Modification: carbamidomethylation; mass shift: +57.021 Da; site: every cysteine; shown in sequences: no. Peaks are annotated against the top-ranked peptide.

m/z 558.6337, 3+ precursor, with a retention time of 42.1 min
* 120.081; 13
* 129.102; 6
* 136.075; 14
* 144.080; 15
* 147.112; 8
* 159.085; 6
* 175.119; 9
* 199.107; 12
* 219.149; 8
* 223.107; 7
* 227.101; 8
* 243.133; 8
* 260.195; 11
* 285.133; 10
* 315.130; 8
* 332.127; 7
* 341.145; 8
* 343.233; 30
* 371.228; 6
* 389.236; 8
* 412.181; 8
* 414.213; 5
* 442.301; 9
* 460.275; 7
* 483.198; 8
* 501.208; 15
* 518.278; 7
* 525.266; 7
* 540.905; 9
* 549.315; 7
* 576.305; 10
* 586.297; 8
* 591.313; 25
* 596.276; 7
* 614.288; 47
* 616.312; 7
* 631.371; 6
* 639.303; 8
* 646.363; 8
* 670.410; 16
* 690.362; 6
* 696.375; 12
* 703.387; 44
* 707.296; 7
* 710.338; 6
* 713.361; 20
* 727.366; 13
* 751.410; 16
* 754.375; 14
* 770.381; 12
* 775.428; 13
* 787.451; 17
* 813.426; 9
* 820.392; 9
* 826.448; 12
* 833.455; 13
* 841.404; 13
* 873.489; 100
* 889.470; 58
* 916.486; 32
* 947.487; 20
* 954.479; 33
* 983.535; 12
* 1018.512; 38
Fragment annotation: y1 = 147.112, y3 = 343.233, y4 = 442.301, y6 = 670.410, b2 = 285.133, b4 = 501.208, b5 = 614.288, b6 = 727.366, b7 = 841.404, y1-H2O = 129.102, b4-H2O = 483.198, b5-H2O = 596.276, a5 = 586.297, a7 = 813.426, immonium F = 120.081, immonium Y = 136.075
Call: FHSELLNYIDVPVK (prob. 0.99)
Order not fixed by the main ion series: F1-H2, S3-E4, I9-D10, P12-V13

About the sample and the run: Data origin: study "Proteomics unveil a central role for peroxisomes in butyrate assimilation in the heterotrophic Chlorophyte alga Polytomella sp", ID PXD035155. Species of origin: Polytomella sp. SAG 198.80. Conditions of this sample: strain: SAG 198.80; material: cells; medium: HBP medium with butyrate (1 gC/L); time: exponential growth phase. The peptides result from digestion with trypsin. Instrument: Q Exactive HF.